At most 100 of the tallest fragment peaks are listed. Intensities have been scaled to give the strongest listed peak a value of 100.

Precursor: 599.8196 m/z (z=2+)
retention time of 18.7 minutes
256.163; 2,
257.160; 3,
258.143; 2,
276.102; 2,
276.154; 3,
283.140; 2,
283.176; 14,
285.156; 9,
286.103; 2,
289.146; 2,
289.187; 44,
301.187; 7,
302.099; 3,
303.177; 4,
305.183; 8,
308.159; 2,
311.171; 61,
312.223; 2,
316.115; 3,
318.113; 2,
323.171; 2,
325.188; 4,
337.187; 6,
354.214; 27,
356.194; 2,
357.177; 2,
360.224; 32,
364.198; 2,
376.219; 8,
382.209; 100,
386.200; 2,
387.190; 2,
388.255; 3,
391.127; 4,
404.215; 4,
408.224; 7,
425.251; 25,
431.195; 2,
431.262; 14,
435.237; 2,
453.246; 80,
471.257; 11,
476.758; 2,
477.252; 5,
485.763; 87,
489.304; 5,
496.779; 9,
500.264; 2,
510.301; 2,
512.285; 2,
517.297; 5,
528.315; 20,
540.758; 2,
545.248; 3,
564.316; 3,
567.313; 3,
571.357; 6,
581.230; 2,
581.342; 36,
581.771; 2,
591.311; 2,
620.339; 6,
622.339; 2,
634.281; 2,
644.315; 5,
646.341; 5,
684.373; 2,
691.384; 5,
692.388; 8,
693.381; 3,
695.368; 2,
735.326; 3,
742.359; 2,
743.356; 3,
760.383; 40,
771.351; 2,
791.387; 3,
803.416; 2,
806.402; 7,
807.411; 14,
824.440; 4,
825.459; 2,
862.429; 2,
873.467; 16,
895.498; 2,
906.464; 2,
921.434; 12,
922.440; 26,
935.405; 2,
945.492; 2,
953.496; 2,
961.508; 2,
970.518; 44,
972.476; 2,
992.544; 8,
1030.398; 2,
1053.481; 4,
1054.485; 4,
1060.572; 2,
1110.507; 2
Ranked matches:
1. EVPINELQEK - high, 99%
Mods: none
Chemical formula: C52H87N13O19
Intensity explained: 25%
Taxon: Myxococcus xanthus
Neutral mass: 1197.625 Da
Fragment ions: {"258.143": "y(2)-H2O+", "276.154": "y(2)+", "308.159": "b(3)-H2O+", "325.188": "internal PIN", "357.177": "internal INE", "386.200": "y(3)-H2O+", "387.190": "y(3)-NH3+", "404.215": "y(3)+", "476.758": "y(8)-H2O++", "477.252": "y(8)-NH3++", "485.763": "y(8)++", "517.297": "y(4)+", "567.313": "internal PINEL", "591.311": "prec-NH3++", "646.341": "y(5)+", "695.368": "internal PINELQ", "743.356": "y(6)-NH3+", "760.383": "y(6)+", "873.467": "y(7)+", "906.464": "b(8)-NH3+", "953.496": "y(8)-NH3+", "970.518": "y(8)+"}
Another precursor seems to contribute: SGMDDAMLASAK (2+), giving b(3)+ 276.102, y(3)+ 305.183, y(4)+ 376.219, b(4)+ 391.127, y(5)+ 489.304, y(6)+ 620.339, y(7)+ 691.384, y(8)+ 806.402, y(9)+ 921.434

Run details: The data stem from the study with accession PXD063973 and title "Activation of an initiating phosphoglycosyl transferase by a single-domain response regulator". The sample comes from Myxococcus xanthus DK 1622. The sample: strain: DK1622 background; material: cells. Digestion: trypsin. Instrument: Orbitrap Exploris 480 (fragmentation by HCD).